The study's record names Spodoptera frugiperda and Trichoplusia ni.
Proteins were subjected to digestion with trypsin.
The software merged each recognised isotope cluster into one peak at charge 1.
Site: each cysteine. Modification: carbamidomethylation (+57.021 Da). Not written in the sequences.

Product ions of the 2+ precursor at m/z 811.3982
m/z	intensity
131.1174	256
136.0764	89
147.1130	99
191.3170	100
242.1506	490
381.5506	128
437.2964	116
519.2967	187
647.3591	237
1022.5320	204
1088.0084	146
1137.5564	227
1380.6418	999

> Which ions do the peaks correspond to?
y1 +K	147.1130
y4 +QMI	519.2967
y5 +Q	647.3591
y8 +EFV	1022.5320
y9 +D	1137.5564
y11 +DQ	1380.6418
b2 +LQ	242.1506

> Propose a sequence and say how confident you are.
LQDQDEFVQQMIK
Posterior probability: 99%

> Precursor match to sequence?
A theoretical m/z of 811.3982 puts the error at +0.1 ppm.